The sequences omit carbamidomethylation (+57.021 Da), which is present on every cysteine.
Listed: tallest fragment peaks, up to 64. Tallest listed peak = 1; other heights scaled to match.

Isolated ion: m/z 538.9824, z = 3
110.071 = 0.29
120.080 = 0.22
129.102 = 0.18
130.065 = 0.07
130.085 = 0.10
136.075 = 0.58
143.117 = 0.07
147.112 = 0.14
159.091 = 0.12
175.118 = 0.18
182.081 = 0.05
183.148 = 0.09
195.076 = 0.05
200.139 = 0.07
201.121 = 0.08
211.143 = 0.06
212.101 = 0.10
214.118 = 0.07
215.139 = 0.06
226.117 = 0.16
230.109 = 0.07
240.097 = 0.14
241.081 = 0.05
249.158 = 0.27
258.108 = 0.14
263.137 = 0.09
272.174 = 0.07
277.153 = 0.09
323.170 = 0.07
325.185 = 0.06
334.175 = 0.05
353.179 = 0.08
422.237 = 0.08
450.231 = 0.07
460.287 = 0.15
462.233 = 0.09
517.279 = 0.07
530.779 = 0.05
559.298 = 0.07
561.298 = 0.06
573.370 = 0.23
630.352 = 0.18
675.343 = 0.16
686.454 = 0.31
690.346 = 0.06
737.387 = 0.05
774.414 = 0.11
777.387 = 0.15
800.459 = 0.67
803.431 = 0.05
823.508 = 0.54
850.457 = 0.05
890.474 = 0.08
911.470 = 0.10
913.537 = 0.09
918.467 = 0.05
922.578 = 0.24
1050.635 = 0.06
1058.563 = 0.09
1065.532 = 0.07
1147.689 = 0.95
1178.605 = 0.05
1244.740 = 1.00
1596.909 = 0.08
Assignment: QELPPQVHLLTLAR
Match confidence: near certain
Formula: C73H123N21O20; Calculated mass: 1613.9253 Da; Precursor mass error: +0.0 ppm; Backbone bonds with an ion: 10 of 13; Taxon: Mus musculus
Assignments:
110.071 imm(H)
175.118 y1
183.148 int(LP-28)
211.143 int(LP)
215.139 int(LT)
226.117 int(PQ)
230.109 a2
240.097 b2-18
241.081 b2-17
258.108 b2
323.170 int(PPQ)
325.185 int(PQV)
353.179 b3-18
422.237 int(PPQV)
450.231 b4-18
460.287 y4
559.298 int(PPQVH)
573.370 y5
675.343 b6-18
686.454 y6
774.414 b7-18
823.508 y7
911.470 b8-18
922.578 y8
1050.635 y9
1147.689 y10
1244.740 y11

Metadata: The material is from Mus musculus. Recorded for this sample: extract: FFPE tissue, SDS lysis, FASP trypsin digestion. Protease: trypsin. Recorded on Orbitrap Exploris 480.